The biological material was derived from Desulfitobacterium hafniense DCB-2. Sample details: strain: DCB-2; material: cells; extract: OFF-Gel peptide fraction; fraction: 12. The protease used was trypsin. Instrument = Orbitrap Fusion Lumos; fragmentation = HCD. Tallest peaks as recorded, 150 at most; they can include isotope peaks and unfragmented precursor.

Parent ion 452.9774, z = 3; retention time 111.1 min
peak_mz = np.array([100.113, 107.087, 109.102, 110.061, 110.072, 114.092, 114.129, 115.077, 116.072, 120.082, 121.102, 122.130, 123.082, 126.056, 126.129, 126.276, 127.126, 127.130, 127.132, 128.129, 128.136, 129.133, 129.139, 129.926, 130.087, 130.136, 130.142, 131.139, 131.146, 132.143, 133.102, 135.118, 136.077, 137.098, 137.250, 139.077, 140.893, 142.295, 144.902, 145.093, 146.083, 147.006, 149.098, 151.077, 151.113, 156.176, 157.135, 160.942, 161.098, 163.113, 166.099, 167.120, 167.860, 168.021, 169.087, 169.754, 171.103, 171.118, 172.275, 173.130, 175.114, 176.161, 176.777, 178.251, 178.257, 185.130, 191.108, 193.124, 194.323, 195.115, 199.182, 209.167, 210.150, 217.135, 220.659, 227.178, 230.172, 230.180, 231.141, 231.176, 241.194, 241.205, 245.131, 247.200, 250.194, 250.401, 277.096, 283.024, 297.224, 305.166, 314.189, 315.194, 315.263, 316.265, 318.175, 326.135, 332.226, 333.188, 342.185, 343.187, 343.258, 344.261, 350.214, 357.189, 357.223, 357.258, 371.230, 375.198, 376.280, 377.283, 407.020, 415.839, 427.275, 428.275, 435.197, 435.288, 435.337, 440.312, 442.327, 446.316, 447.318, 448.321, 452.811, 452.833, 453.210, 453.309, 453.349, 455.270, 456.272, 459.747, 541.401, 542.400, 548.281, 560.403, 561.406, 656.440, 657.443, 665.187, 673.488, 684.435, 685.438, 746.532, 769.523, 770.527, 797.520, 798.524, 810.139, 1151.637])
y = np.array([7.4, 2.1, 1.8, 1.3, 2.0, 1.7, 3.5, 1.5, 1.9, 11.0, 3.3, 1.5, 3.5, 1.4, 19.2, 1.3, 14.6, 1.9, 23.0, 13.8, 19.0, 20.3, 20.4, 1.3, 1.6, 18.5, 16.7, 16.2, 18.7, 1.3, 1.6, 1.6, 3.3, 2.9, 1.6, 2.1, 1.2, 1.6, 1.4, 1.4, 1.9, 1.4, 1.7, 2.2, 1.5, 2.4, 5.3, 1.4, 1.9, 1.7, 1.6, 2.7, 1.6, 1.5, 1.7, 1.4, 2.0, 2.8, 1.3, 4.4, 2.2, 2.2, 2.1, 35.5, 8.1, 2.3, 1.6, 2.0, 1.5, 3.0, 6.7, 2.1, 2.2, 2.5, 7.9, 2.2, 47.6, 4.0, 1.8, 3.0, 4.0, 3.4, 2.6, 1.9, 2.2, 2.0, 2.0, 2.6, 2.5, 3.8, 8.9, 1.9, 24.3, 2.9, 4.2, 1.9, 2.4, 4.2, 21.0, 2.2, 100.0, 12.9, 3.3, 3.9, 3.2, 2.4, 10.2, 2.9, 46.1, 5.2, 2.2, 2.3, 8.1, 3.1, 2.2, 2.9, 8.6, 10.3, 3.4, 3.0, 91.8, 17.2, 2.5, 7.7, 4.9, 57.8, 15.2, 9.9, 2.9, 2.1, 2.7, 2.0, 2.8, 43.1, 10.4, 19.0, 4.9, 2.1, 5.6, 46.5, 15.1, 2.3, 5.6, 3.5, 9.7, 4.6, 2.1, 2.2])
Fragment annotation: {"120.08": "F immonium", "126.13": "reporter ion", "127.13": "reporter ion", "127.13": "reporter ion", "127.13": "reporter ion", "128.13": "reporter ion", "128.14": "reporter ion", "129.13": "reporter ion", "129.14": "reporter ion", "130.14": "reporter ion", "130.14": "reporter ion", "131.14": "reporter ion", "131.15": "reporter ion", "132.14": "reporter ion M+1", "157.14": "int IA-CO", "167.12": "int PP-CO", "185.13": "int IA", "195.12": "int PP", "199.18": "int II-CO", "217.14": "int PF-CO", "227.18": "int II", "230.17": "intact tag", "231.18": "intact tag M+1", "245.13": "int PF", "315.26": "a1", "316.27": "a1 M+1", "342.19": "int PPF", "343.19": "int PPF M+1", "343.26": "b1", "344.26": "b1 M+1", "376.28": "y1", "377.28": "y1 M+1", "440.31": "b2", "447.32": "y2", "448.32": "y2 M+1", "455.27": "int PPFI", "456.27": "int PPFI M+1", "560.40": "y3", "561.41": "y3 M+1", "656.44": "a4", "657.44": "a4 M+1", "673.49": "y4", "684.44": "b4", "685.44": "b4 M+1", "769.52": "a5", "770.53": "a5 M+1", "797.52": "b5", "798.52": "b5 M+1"}
Sequence: (+229.16)-IPPFIIAK(+229.16) (99%)
Modified residues: a TMT 6/10/11-plex tag on the N-terminus and a TMT 6/10/11-plex tag on K8 | Bonds covered: 6 of 7 | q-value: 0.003 | Protein: Uncharacterized protein (Dhaf_2823, B8FXC8) | Protein's organism: Desulfitobacterium hafniense | Precursor neutral mass: 1355.910 Da | Order taken from the database: P3-F4